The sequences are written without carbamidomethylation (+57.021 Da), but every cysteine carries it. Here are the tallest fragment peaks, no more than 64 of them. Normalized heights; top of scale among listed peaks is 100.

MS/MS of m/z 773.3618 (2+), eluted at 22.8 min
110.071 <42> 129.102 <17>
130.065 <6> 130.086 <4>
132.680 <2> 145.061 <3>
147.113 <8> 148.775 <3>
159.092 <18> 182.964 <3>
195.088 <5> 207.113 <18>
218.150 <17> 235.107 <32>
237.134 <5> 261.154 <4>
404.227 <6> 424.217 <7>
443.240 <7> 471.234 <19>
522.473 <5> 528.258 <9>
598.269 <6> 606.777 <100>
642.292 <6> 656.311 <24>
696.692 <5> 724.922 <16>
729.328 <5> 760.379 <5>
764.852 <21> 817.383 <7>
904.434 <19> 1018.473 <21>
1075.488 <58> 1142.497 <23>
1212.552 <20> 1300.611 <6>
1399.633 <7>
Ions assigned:
m/z 110.07: imm H
m/z 129.10: y1-H2O
m/z 130.09: y1-NH3
m/z 145.06: int SG
m/z 147.11: y1
m/z 159.09: imm W
m/z 195.09: int HG
m/z 207.11: a2
m/z 218.15: y2
m/z 235.11: b2
m/z 237.13: int VH
m/z 404.23: y3
m/z 443.24: a4
m/z 471.23: b4
m/z 528.26: b5
m/z 598.27: y12-NH3²⁺
m/z 606.78: y12²⁺
m/z 642.29: b6
m/z 656.31: y13²⁺
m/z 729.33: b7
m/z 760.38: y7
m/z 764.85: precursor-NH3²⁺
m/z 817.38: y8
m/z 904.43: y9
m/z 1018.47: y10
m/z 1075.49: y11
m/z 1142.50: b12
m/z 1212.55: y12
m/z 1399.63: b14
Peptide candidates:
1. SFVHGNSGAGNNWAK	0.99
PTMs: none
Theoretical neutral mass: 1544.7120 Da
Error: -1.9 ppm
Share of listed intensity explained: 90%
Order not fixed by the main ion series: S1-F2, A9-N12

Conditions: The sample was sourced from Homo sapiens. These are HCD spectra.